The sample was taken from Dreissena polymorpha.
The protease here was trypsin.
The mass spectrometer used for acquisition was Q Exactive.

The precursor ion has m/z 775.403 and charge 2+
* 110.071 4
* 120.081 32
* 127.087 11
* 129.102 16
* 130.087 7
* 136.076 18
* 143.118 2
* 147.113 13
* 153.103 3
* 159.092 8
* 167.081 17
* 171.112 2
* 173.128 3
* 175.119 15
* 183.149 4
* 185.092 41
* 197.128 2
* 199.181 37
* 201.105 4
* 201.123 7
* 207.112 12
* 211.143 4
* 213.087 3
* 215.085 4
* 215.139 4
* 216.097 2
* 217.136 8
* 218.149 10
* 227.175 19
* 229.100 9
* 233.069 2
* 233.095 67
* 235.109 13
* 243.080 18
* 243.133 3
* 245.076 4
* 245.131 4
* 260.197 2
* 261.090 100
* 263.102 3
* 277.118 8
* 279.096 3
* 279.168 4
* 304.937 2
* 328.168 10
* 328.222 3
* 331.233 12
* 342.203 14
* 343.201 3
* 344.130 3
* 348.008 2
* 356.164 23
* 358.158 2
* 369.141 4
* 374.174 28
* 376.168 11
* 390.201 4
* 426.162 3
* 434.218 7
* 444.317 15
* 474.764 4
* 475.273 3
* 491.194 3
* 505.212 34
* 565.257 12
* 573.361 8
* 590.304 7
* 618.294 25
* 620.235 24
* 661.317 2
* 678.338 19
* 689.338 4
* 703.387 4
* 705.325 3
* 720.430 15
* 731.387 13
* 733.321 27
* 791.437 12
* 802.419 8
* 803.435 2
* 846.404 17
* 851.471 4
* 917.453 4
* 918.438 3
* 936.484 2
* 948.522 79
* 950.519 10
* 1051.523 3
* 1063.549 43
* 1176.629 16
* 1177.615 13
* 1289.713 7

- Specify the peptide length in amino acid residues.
  13 residues long.

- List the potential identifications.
  EMLIDPMFEILAK
Reliability: 0.99

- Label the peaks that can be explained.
  120.081 -> imm F, 129.102 -> y1-18, 130.087 -> y1-17, 147.113 -> y1, 185.092 -> int DP-28, 199.181 -> int LI-28, 201.105 -> int PM-28, 201.123 -> y2-17, 213.087 -> int DP, 215.139 -> int EI-28, 217.136 -> int ML-28, 218.149 -> y2, 227.175 -> int LI, 229.100 -> int PM, 233.095 -> a2, 243.080 -> b2-18, 243.133 -> int EI, 245.131 -> int ML, 261.090 -> b2, 277.118 -> int FE, 331.233 -> y3, 342.203 -> int LID, 344.130 -> int DPM, 356.164 -> b3-18, 374.174 -> b3, 376.168 -> int PMF, 390.201 -> int FEI, 444.317 -> y4, 474.764 -> y8^2, 491.194 -> int DPMF, 505.212 -> int PMFE, 573.361 -> y5, 618.294 -> int PMFEI, 720.430 -> y6, 851.471 -> y7, 948.522 -> y8, 1063.549 -> y9, 1176.629 -> y10, 1289.713 -> y11

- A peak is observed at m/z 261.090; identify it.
  You are looking at b2 at m/z 261.090, which corresponds to the first 2 residues (EM), charge 1+.